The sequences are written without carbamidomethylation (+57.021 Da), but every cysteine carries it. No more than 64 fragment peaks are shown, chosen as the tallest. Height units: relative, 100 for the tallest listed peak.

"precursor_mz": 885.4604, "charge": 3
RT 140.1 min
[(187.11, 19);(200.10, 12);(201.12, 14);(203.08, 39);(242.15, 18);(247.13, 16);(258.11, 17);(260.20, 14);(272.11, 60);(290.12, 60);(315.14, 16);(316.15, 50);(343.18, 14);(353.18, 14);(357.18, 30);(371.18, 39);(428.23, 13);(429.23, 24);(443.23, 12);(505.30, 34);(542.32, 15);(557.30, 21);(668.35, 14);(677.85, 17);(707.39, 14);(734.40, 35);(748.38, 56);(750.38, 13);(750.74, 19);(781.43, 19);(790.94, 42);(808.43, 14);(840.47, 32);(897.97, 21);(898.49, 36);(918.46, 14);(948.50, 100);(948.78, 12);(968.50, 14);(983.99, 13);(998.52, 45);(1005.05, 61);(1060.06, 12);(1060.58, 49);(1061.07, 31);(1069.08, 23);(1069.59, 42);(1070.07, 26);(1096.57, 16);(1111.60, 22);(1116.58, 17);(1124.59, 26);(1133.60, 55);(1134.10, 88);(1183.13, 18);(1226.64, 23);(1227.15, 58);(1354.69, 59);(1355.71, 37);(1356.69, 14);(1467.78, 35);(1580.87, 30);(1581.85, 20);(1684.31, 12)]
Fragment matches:
187.11	int SV
201.12	int SI
203.08	b2
242.15	int QL
258.11	int EQ
260.20	y2
272.11	b3-H2O
290.12	b3
316.15	int SVE
357.18	int VEQ
371.18	b4-H2O
429.23	int LTDV
443.23	y9++
505.30	y5
677.85	y13++
734.40	y14++
748.38	y8
790.94	y15++
840.47	y16++
897.97	y17++
948.50	y18++
998.52	y10
1005.05	y19++
1060.06	y20-H2O++
1060.58	y20-NH3++
1069.08	y20++
1069.59	y20++ M+1
1111.60	y11
1124.59	y21-H2O++
1133.60	y21++
1134.10	y21++ M+1
1183.13	y22++
1226.64	y23++
1354.69	y13
1467.78	y14
1580.87	y15
Possible identities:
  AMSVEQLTDVLINEILHGADGTSIK (almost certain)
Theoretical neutral mass: 2653.3633 Da; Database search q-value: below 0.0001; Observed mass: 2653.359 Da

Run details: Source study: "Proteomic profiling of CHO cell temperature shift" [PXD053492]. The sample was obtained from Cricetulus griseus. The sample: strain: CHO-K1 (monoclonal antibody producing); material: cells; medium: SFM-II; treatment: 37 °C (no shift). Digest: trypsin. These are HCD spectra acquired on Orbitrap Eclipse.